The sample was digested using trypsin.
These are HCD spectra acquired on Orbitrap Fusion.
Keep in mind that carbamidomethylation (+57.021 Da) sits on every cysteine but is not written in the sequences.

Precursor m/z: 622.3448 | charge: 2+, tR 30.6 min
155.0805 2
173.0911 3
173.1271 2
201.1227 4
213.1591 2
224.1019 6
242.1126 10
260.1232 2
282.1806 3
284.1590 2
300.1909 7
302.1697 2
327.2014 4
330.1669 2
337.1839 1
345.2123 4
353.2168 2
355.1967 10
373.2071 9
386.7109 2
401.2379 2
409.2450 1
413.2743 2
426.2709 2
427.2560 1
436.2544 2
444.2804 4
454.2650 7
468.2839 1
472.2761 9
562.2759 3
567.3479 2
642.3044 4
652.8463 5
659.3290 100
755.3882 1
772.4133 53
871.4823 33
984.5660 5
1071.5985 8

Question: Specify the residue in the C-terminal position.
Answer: Residue: arginine (R).

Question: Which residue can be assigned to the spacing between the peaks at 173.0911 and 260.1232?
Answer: Subtraction gives 87.0321, which matches the residue mass of serine (S) (87.0320).

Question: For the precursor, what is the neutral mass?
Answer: Neutral mass = 2 × (m/z − 1.00728) = 1242.675 Da.

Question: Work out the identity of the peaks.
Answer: 562.2759 = y5+, 659.3290 = y6+, 330.1669 = y6++, 772.4133 = y7+, 386.7109 = y7++, 871.4823 = y8+, 984.5660 = y9+, 1071.5985 = y10+, 173.0911 = b2+, 260.1232 = b3+, 373.2071 = b4+, 472.2761 = b5+, 642.3044 = y6-NH3+, 755.3882 = y7-NH3+, 155.0805 = b2-H2O+, 242.1126 = b3-H2O+, 355.1967 = b4-H2O+, 454.2650 = b5-H2O+, 567.3479 = b6-H2O+, 345.2123 = a4+, 444.2804 = a5+, 173.1271 = internal SL-CO, 201.1227 = internal SL, 213.1591 = internal LV, 282.1806 = internal IPA, 284.1590 = internal TSL-H2O, 300.1909 = internal SLV, 302.1697 = internal TSL, 401.2379 = internal TSLV, 413.2743 = internal SLVI

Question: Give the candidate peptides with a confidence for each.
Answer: ATSLVIPAMQGR [99%]

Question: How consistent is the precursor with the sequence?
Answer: The computed m/z is 622.3450; the error is therefore -0.3 ppm.

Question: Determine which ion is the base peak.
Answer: Ion y6+ is the peak at m/z 659.3290: the last 6 residues (PAMQGR), charge 1+.